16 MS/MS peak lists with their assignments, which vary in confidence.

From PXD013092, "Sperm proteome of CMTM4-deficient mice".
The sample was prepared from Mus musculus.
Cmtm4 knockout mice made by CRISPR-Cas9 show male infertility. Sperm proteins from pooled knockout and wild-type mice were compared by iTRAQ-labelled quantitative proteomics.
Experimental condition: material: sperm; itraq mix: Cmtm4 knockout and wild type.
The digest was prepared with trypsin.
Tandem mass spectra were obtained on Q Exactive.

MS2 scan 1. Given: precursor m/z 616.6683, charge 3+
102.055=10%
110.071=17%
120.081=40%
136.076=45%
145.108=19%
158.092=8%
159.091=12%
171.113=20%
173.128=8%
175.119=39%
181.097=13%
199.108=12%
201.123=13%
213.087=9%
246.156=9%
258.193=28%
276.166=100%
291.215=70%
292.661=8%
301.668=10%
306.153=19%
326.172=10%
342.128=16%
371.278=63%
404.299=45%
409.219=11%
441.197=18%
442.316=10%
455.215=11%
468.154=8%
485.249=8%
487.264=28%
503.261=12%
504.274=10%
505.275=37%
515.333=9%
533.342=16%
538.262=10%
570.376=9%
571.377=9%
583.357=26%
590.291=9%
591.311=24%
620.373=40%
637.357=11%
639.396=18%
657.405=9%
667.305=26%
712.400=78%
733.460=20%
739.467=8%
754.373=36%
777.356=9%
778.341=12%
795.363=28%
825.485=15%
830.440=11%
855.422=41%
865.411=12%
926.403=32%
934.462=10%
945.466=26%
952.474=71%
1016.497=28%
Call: [iTRAQ4plex]-LIPDELAPTYSLDTR
Est. probability: 99%
Peak labels: 175.119 -> y1; 276.166 -> y2; 504.274 -> y4; 591.311 -> y5; 754.373 -> y6; 855.422 -> y7; 952.474 -> y8; 258.193 -> b1; 371.278 -> b2; 583.357 -> b4; 712.400 -> b5; 825.485 -> b6; 158.092 -> y1-NH3; 934.462 -> y8-H2O; 171.113 -> int. PT-CO; 173.128 -> int. SL-CO; 181.097 -> int. PT-H2O; 199.108 -> int. PT; 201.123 -> int. SL; 213.087 -> int. PD; 326.172 -> int. IPD; 342.128 -> int. PDE; 455.215 -> int. IPDE; 102.055 -> E immonium; 136.076 -> Y immonium; 145.108 -> intact tag

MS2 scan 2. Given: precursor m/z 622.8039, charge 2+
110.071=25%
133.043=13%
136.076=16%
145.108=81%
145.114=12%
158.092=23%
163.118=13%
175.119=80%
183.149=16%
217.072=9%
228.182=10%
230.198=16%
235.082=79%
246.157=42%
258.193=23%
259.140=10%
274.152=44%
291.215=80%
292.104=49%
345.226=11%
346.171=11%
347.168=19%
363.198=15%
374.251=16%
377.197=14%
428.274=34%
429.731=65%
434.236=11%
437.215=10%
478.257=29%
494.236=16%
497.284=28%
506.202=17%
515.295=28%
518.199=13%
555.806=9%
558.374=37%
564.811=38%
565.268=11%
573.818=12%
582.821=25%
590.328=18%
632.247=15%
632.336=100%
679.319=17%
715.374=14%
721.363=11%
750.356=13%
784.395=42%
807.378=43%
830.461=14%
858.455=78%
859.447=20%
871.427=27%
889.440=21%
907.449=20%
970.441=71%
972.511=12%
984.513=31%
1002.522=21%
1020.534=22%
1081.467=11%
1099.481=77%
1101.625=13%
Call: [iTRAQ4plex]-EYGAGVC[Carbamidomethyl]STR isolated at M+1
Est. probability: 90%
Peak labels: 175.119 -> y1; 363.198 -> y3; 679.319 -> y6; 750.356 -> y7; 807.378 -> y8; 970.441 -> y9; 274.152 -> b1; 437.215 -> b2; 494.236 -> b3; 565.268 -> b4; 721.363 -> b6; 158.092 -> y1-NH3; 259.140 -> y2-NH3; 346.171 -> y3-NH3; 506.202 -> y4-NH3; 246.157 -> a1; 133.043 -> C(cam) immonium; 136.076 -> Y immonium; 145.108 -> intact tag

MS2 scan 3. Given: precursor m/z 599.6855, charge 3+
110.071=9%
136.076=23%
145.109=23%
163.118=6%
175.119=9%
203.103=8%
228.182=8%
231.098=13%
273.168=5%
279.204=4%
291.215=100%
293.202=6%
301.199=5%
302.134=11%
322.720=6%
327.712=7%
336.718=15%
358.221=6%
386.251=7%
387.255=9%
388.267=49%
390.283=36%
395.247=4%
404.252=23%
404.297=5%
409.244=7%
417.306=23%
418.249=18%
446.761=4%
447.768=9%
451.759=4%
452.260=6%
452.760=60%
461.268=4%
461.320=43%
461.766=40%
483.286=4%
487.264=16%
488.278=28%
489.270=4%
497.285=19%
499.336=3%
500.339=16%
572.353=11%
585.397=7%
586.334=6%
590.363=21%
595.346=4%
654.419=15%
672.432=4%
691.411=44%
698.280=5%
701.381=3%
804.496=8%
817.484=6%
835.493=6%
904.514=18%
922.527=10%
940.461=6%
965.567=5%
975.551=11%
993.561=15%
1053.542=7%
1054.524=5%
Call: [iTRAQ4plex]-K[iTRAQ4plex]PASYSAITEAVK[iTRAQ4plex]
Est. probability: 99%
Peak labels: 291.215 -> y1; 390.283 -> y2; 461.320 -> y3; 590.363 -> y4; 691.411 -> y5; 804.496 -> y6; 417.306 -> b1; 585.397 -> b3; 293.202 -> b3^2; 672.432 -> b4; 336.718 -> b4^2; 835.493 -> b5; 418.249 -> b5^2; 922.527 -> b6; 461.766 -> b6^2; 993.561 -> b7; 497.285 -> b7^2; 572.353 -> y4-H2O; 654.419 -> b4-H2O; 327.712 -> b4-H2O^2; 817.484 -> b5-H2O; 409.244 -> b5-H2O^2; 904.514 -> b6-H2O; 452.760 -> b6-H2O^2; 975.551 -> b7-H2O; 488.278 -> b7-H2O^2; 595.346 -> b9-H2O^2; 965.567 -> a7; 203.103 -> int. TE-CO; 231.098 -> int. TE; 302.134 -> int. TEA; 136.076 -> Y immonium; 145.109 -> intact tag

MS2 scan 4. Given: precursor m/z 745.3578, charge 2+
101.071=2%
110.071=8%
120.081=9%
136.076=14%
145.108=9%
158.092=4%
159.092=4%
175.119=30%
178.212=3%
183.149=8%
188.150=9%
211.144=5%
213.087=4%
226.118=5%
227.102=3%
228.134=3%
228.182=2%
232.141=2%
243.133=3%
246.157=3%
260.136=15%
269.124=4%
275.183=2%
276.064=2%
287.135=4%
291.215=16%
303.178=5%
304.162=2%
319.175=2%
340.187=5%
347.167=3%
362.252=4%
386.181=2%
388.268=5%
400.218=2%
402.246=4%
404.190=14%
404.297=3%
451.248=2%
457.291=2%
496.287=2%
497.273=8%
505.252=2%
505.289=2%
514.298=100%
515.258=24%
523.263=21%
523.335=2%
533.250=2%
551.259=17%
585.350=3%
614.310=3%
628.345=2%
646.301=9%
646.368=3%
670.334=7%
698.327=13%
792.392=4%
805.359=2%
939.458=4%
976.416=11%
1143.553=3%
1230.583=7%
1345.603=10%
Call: [iTRAQ4plex]-N[Deamidated]SGFFYDPIER
Est. probability: 99%
Peak labels: 175.119 -> y1; 304.162 -> y2; 514.298 -> y4; 792.392 -> y6; 939.458 -> y7; 1143.553 -> y9; 1230.583 -> y10; 260.136 -> b1; 347.167 -> b2; 404.190 -> b3; 551.259 -> b4; 698.327 -> b5; 976.416 -> b7; 158.092 -> y1-NH3; 287.135 -> y2-NH3; 400.218 -> y3-NH3; 496.287 -> y4-H2O; 497.273 -> y4-NH3; 386.181 -> b3-H2O; 533.250 -> b4-H2O; 232.141 -> a1; 319.175 -> a2; 523.263 -> a4; 670.334 -> a5; 183.149 -> int. PI-CO; 211.144 -> int. PI; 213.087 -> int. DP; 243.133 -> int. IE; 340.187 -> int. PIE; 120.081 -> F immonium; 136.076 -> Y immonium; 145.108 -> intact tag

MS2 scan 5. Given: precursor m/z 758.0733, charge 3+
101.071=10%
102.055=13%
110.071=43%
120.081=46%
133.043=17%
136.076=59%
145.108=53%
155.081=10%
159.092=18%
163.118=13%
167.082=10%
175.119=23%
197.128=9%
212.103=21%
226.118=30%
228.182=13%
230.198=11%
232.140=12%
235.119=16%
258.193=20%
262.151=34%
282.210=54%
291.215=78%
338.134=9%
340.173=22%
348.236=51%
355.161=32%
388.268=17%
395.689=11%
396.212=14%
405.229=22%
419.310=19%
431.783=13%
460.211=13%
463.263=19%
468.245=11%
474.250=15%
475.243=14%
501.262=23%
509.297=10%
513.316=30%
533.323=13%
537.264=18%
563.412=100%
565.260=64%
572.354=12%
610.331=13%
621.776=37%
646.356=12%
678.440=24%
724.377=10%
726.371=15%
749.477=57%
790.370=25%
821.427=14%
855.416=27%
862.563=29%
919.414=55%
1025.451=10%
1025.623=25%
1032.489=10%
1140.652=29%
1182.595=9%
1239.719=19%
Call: [iTRAQ4plex]-LM[Oxidation]C[Carbamidomethyl]PQEIVDYIADK[iTRAQ4plex]K[iTRAQ4plex] isolated at M+1
Est. probability: 99%
Peak labels: 291.215 -> y1; 563.412 -> y2; 282.210 -> y2^2; 678.440 -> y3; 749.477 -> y4; 862.563 -> y5; 431.783 -> y5^2; 1025.623 -> y6; 513.316 -> y6^2; 1140.652 -> y7; 1239.719 -> y8; 258.193 -> b1; 405.229 -> b2; 565.260 -> b3; 790.370 -> b5; 919.414 -> b6; 1032.489 -> b7; 501.262 -> b3-CH4SO; 726.371 -> b5-CH4SO; 855.416 -> b6-CH4SO; 1182.595 -> b9-CH4SO; 230.198 -> a1; 537.264 -> a3; 226.118 -> int. PQ; 355.161 -> int. PQE; 468.245 -> int. PQEI; 572.354 -> int. IADK[iTRAQ4plex]; 101.071 -> Q immonium; 102.055 -> E immonium; 133.043 -> C(cam) immonium; 136.076 -> Y immonium; 145.108 -> intact tag

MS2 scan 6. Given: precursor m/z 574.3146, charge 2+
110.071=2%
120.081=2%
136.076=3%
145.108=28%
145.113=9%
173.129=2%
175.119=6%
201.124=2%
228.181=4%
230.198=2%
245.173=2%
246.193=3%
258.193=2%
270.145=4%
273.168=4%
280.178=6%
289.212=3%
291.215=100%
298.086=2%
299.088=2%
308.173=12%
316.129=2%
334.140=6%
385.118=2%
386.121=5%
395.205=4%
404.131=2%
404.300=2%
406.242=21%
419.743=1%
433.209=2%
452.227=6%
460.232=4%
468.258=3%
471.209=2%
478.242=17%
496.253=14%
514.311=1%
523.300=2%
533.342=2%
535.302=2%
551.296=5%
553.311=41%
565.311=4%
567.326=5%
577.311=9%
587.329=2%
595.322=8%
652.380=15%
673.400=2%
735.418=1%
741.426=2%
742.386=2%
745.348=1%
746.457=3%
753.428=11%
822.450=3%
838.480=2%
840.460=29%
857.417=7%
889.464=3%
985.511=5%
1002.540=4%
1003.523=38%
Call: [iTRAQ4plex]-YSTVFDK[iTRAQ4plex]
Est. probability: 99%
Peak labels: 291.215 -> y1; 406.242 -> y2; 553.311 -> y3; 652.380 -> y4; 753.428 -> y5; 840.460 -> y6; 308.173 -> b1; 395.205 -> b2; 496.253 -> b3; 595.322 -> b4; 742.386 -> b5; 857.417 -> b6; 535.302 -> y3-H2O; 735.418 -> y5-H2O; 822.450 -> y6-H2O; 478.242 -> b3-H2O; 577.311 -> b4-H2O; 280.178 -> a1; 468.258 -> a3; 567.326 -> a4; 565.311 -> precursor-H2O^2; 173.129 -> int. TV-CO; 201.124 -> int. TV; 120.081 -> F immonium; 136.076 -> Y immonium; 145.108 -> intact tag

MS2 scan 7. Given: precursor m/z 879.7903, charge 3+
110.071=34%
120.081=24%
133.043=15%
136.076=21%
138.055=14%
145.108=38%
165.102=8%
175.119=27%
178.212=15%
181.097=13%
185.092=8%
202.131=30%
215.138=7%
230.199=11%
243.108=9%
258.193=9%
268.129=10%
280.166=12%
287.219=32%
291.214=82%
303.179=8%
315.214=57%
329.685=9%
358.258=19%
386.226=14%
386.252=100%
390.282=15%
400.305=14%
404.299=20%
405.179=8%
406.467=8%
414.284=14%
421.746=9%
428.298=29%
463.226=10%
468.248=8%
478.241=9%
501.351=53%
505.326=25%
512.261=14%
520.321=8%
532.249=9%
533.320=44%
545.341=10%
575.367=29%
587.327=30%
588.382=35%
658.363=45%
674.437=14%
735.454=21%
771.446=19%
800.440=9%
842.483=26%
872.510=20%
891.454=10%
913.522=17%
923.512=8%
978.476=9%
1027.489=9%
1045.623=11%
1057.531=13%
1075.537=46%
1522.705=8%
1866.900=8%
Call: [iTRAQ4plex]-GIAFPTSISVNNC[Carbamidomethyl]VC[Carbamidomethyl]HFSPLK[iTRAQ4plex] isolated at M+1
Est. probability: 95%
Peak labels: 291.214 -> y1; 404.299 -> y2; 501.351 -> y3; 588.382 -> y4; 735.454 -> y5; 872.510 -> y6; 202.131 -> b1; 315.214 -> b2; 386.252 -> b3; 533.320 -> b4; 800.440 -> b7-H2O; 913.522 -> b8-H2O; 287.219 -> a2; 358.258 -> a3; 505.326 -> a4; 185.092 -> int. SP; 110.071 -> H immonium; 120.081 -> F immonium; 133.043 -> C(cam) immonium; 145.108 -> intact tag

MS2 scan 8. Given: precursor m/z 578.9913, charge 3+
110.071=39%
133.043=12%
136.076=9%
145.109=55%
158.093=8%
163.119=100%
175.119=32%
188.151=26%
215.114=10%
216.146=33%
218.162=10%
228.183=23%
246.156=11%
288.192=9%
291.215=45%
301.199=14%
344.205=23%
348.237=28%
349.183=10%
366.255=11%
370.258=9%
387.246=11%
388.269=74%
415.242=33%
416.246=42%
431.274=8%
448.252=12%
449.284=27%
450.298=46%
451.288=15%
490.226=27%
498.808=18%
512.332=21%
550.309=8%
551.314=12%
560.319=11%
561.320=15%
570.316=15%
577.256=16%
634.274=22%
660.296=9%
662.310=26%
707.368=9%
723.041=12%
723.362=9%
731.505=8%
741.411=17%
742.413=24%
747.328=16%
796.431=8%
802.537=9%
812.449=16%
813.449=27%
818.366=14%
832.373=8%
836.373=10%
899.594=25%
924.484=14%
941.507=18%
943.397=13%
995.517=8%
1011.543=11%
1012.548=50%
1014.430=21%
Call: [iTRAQ4plex]-TEN[Deamidated]STSAPAAK[iTRAQ4plex]PK[iTRAQ4plex]
Est. probability: 98%
Peak labels: 291.215 -> y1; 388.269 -> y2; 731.505 -> y4; 366.255 -> y4^2; 802.537 -> y5; 899.594 -> y6; 450.298 -> y6^2; 246.156 -> b1; 490.226 -> b3; 577.256 -> b4; 836.373 -> b7; 370.258 -> y2-H2O; 660.296 -> b5-H2O; 747.328 -> b6-H2O; 818.366 -> b7-H2O; 218.162 -> a1; 512.332 -> int. PAAK[iTRAQ4plex]; 145.109 -> intact tag

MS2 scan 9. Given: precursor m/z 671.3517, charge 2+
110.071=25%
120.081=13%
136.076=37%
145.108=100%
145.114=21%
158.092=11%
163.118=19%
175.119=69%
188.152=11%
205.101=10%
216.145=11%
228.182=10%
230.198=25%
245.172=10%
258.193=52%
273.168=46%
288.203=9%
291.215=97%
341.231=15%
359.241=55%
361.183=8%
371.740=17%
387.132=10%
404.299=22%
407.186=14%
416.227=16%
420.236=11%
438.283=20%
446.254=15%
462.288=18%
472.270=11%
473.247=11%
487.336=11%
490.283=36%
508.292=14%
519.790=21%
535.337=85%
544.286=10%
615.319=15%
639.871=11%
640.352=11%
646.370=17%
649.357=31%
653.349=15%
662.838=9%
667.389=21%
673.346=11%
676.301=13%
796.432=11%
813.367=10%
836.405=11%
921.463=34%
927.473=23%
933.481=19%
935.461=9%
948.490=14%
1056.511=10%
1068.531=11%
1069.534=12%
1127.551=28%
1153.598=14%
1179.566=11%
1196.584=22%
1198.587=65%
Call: [iTRAQ4plex]-QFPC[Carbamidomethyl]EPFK[iTRAQ4plex] isolated at M+1
Est. probability: 98%
Peak labels: 291.215 -> y1; 438.283 -> y2; 535.337 -> y3; 921.463 -> y6; 1068.531 -> y7; 273.168 -> b1; 420.236 -> b2; 646.370 -> y4-H2O; 245.172 -> a1; 387.132 -> int. PC[Carbamidomethyl]E; 120.081 -> F immonium; 145.108 -> intact tag; 1069.534 -> y7 isotope

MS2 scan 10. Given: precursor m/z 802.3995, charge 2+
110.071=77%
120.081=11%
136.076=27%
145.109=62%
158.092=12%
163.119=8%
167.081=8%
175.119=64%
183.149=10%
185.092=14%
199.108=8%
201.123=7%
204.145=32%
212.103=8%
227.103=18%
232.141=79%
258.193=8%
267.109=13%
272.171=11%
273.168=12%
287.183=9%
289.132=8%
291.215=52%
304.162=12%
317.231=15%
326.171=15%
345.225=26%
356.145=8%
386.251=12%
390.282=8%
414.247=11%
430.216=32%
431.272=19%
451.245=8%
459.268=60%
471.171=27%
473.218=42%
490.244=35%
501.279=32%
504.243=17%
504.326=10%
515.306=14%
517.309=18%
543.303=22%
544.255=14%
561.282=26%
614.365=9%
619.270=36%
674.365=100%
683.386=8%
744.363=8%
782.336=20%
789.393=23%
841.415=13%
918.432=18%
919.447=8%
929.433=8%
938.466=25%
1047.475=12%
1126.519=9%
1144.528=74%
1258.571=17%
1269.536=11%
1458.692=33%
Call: [iTRAQ4plex]-SINPEEDIAPSMR isolated at M+1
Est. probability: 99%
Peak labels: 175.119 -> y1; 490.244 -> y4; 561.282 -> y5; 674.365 -> y6; 789.393 -> y7; 918.432 -> y8; 1047.475 -> y9; 1144.528 -> y10; 1258.571 -> y11; 232.141 -> b1; 345.225 -> b2; 459.268 -> b3; 929.433 -> b7; 158.092 -> y1-NH3; 289.132 -> y2-NH3; 473.218 -> y4-NH3; 544.255 -> y5-NH3; 1126.519 -> y10-H2O; 204.145 -> a1; 317.231 -> a2; 431.272 -> a3; 167.081 -> int. PS-H2O; 185.092 -> int. PS; 199.108 -> int. PE-CO; 212.103 -> int. NP; 227.103 -> int. PE; 356.145 -> int. PEE; 471.171 -> int. PEED; 145.109 -> intact tag

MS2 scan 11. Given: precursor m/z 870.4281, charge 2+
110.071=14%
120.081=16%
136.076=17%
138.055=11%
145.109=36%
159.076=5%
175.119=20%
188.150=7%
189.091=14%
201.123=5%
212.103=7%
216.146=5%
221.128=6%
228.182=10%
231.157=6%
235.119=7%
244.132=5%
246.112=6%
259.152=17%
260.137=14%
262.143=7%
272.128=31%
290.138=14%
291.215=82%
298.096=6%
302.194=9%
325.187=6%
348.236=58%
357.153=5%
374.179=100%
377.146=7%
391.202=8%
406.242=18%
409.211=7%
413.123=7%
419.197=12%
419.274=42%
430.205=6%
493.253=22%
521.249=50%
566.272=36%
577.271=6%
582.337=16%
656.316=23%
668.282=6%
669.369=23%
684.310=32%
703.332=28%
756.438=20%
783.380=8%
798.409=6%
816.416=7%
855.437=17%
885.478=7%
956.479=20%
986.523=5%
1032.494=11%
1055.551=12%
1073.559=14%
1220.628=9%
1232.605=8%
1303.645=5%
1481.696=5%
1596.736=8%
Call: [iTRAQ4plex]-NDFYVTGESYAGK[iTRAQ4plex] isolated at M+1
Est. probability: 99%
Peak labels: 291.215 -> y1; 348.236 -> y2; 419.274 -> y3; 582.337 -> y4; 669.369 -> y5; 798.409 -> y6; 855.437 -> y7; 956.479 -> y8; 1055.551 -> y9; 259.152 -> b1; 374.179 -> b2; 521.249 -> b3; 684.310 -> b4; 783.380 -> b5; 357.153 -> b2-NH3; 231.157 -> a1; 493.253 -> a3; 656.316 -> a4; 159.076 -> int. TG; 201.123 -> int. VT; 120.081 -> F immonium; 136.076 -> Y immonium; 145.109 -> intact tag

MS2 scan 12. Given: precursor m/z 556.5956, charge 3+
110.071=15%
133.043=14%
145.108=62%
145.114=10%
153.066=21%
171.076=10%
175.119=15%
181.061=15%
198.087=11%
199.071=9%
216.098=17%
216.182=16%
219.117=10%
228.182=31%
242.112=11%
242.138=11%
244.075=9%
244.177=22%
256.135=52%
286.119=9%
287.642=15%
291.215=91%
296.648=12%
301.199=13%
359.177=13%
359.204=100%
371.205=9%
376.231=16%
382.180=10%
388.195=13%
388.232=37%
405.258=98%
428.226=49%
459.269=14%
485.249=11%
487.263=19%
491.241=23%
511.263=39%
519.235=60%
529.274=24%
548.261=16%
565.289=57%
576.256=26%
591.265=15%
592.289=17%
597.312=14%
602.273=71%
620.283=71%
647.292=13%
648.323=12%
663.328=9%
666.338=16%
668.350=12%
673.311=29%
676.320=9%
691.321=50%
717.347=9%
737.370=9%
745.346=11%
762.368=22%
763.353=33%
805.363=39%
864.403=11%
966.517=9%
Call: [iTRAQ4plex]-VDC[Carbamidomethyl]TANT[Dehydrated]NTC[Carbamidomethyl]NK[iTRAQ4plex]
Est. probability: 45%
Alternatives: [iTRAQ4plex]-VDC[Carbamidomethyl]TANTNT[Dehydrated]C[Carbamidomethyl]NK[iTRAQ4plex] [35%]
The site of the modification is ambiguous.
Peak labels (first sequence): 291.215 -> y1; 405.258 -> y2; 565.289 -> y3; 666.338 -> y4; 244.177 -> b1; 359.204 -> b2; 519.235 -> b3; 620.283 -> b4; 691.321 -> b5; 805.363 -> b6; 388.232 -> y2-NH3; 548.261 -> y3-NH3; 648.323 -> y4-H2O; 762.368 -> y5-H2O; 763.353 -> y5-NH3; 382.180 -> y5-NH3^2; 602.273 -> b4-H2O; 673.311 -> b5-H2O; 216.182 -> a1; 491.241 -> a3; 592.289 -> a4; 663.328 -> a5; 198.087 -> int. NT[Dehydrated]; 216.098 -> int. NT; 133.043 -> C(cam) immonium; 145.108 -> intact tag

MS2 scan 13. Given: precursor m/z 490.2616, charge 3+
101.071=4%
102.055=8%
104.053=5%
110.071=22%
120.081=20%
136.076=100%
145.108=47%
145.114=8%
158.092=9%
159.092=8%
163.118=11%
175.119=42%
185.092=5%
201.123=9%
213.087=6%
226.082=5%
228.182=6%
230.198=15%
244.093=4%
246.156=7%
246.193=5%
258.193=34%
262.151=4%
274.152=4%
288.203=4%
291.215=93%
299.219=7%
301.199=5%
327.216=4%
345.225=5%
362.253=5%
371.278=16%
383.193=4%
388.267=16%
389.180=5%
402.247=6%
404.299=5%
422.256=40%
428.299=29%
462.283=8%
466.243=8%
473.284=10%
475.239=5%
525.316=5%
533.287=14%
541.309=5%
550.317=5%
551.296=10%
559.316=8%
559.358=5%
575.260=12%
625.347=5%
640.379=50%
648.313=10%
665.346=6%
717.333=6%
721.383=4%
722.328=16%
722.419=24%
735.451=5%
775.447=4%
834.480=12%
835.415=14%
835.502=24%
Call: [iTRAQ4plex]-ILGPDYNEMK[iTRAQ4plex] isolated at M+1
Est. probability: 98%
Peak labels: 291.215 -> y1; 422.256 -> y2; 551.296 -> y3; 665.346 -> y4; 258.193 -> b1; 371.278 -> b2; 428.299 -> b3; 640.379 -> b5; 533.287 -> y3-H2O; 648.313 -> y4-NH3; 230.198 -> a1; 185.092 -> int. PD-CO; 213.087 -> int. PD; 226.082 -> int. NE-H2O; 244.093 -> int. NE; 383.193 -> int. LGPD; 102.055 -> E immonium; 104.053 -> M immonium; 136.076 -> Y immonium; 145.108 -> intact tag

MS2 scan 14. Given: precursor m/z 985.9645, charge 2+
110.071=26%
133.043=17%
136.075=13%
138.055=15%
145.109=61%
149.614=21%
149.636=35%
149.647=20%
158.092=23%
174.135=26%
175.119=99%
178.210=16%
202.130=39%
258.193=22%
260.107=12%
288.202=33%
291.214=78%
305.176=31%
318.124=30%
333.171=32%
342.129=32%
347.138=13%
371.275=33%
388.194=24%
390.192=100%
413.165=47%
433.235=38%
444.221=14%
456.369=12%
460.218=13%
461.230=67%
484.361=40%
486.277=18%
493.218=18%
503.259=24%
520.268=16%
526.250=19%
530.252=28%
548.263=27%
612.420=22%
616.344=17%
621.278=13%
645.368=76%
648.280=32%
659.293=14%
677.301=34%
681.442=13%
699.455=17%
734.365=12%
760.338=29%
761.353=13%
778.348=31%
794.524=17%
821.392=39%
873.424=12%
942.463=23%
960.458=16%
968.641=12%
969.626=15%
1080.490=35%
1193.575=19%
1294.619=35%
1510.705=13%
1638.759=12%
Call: [iTRAQ4plex]-GMGASETLC[Carbamidomethyl]VSLQGTC[Carbamidomethyl]R
Est. probability: 99%
Peak labels: 175.119 -> y1; 493.218 -> y4; 621.278 -> y5; 734.365 -> y6; 821.392 -> y7; 1080.490 -> y9; 1193.575 -> y10; 1294.619 -> y11; 1510.705 -> y13; 1638.759 -> y15; 202.130 -> b1; 333.171 -> b2; 390.192 -> b3; 461.230 -> b4; 548.263 -> b5; 677.301 -> b6; 778.348 -> b7; 158.092 -> y1-NH3; 318.124 -> y2-NH3; 530.252 -> b5-H2O; 659.293 -> b6-H2O; 760.338 -> b7-H2O; 873.424 -> b8-H2O; 174.135 -> a1; 305.176 -> a2; 433.235 -> a4; 520.268 -> a5; 260.107 -> int. C[Carbamidomethyl]V; 347.138 -> int. C[Carbamidomethyl]VS; 133.043 -> C(cam) immonium; 145.109 -> intact tag

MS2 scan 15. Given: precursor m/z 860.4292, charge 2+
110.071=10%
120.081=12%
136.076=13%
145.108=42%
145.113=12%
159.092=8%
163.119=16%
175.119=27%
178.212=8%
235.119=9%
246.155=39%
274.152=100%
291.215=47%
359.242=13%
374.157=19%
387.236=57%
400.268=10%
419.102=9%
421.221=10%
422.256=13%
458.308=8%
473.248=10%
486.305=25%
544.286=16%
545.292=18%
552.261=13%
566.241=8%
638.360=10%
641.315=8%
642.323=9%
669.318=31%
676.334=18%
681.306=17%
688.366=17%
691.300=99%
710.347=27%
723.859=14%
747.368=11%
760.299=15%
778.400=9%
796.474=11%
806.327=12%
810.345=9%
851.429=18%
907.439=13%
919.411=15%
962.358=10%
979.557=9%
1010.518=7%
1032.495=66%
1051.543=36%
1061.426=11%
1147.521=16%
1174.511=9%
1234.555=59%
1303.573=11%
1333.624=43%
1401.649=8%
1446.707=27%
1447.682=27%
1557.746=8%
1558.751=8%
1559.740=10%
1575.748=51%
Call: [iTRAQ4plex]-EIVSDLIDSC[Carbamidomethyl]MK[iTRAQ4plex] and a sodium ion in place of a proton (+21.982 Da), position not fixed by the fragments
Est. probability: 90%
Peak labels: 291.215 -> y1; 422.256 -> y2; 669.318 -> y4; 806.327 -> y5; 919.411 -> y6; 1032.495 -> y7; 1147.521 -> y8; 1234.555 -> y9; 1333.624 -> y10; 1446.707 -> y11; 723.859 -> y11^2; 274.152 -> b1; 387.236 -> b2; 486.305 -> b3; 688.366 -> b5; 1051.543 -> b8; 246.155 -> a1; 359.242 -> a2; 458.308 -> a3; 851.429 -> precursor-H2O^2; 145.108 -> intact tag

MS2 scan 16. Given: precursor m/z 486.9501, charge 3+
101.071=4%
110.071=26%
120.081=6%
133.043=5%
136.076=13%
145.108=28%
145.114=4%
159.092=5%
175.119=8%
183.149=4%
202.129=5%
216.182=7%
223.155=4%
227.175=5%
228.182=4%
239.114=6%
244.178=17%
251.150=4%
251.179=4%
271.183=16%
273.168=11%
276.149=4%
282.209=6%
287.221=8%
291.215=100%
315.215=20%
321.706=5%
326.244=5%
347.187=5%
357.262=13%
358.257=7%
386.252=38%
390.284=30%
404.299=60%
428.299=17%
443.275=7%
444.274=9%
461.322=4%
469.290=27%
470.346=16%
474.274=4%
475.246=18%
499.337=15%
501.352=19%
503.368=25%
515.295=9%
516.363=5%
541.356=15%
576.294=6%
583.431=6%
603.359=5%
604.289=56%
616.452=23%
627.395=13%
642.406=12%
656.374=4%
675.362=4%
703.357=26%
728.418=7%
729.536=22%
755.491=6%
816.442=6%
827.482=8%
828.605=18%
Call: [iTRAQ4plex]-MAQEVLTHLK[iTRAQ4plex] isolated at M+1
Est. probability: 99%
Peak labels: 291.215 -> y1; 404.299 -> y2; 541.356 -> y3; 271.183 -> y3^2; 642.406 -> y4; 321.706 -> y4^2; 755.491 -> y5; 276.149 -> b1; 347.187 -> b2; 475.246 -> b3; 604.289 -> b4; 703.357 -> b5; 816.442 -> b6; 576.294 -> a4; 675.362 -> a5; 101.071 -> Q immonium; 110.071 -> H immonium; 145.108 -> intact tag